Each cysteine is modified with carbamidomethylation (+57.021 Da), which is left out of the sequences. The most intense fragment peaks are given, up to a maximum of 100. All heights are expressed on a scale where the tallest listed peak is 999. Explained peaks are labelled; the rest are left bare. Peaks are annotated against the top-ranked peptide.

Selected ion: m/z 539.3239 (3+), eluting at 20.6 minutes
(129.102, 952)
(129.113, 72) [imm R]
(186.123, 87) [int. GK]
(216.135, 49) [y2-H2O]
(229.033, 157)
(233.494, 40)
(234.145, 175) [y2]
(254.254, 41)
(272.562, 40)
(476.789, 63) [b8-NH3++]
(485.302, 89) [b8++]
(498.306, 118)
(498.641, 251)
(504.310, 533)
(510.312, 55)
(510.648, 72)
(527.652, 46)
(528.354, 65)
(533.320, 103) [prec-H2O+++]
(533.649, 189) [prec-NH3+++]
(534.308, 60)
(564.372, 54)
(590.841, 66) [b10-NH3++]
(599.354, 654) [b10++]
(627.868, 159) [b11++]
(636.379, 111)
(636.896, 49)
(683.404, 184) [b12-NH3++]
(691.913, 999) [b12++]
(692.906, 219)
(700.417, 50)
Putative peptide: KRRTVSLQIDGKKS 0.90
PTMs: none
Chemical formula: C68H126N24O21
Theoretical neutral mass: 1614.9529 Da
Mass error: -1.9 ppm
Matched intensity: 50%
Source protein: GTP-binding protein Di-Ras2 (DIRAS2, Q96HU8)
Position in protein: 170-183
Protein's organism: Homo sapiens
Neutral mass: 1614.950 Da

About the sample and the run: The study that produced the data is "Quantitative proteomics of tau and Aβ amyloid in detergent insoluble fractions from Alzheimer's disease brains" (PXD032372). Sample source (organism): Homo sapiens. Sample conditions: material: frontal cortex; clinical group: Alzheimer's disease. Peptides were produced with Lys-N as the protease. Acquired on Orbitrap Eclipse with HCD.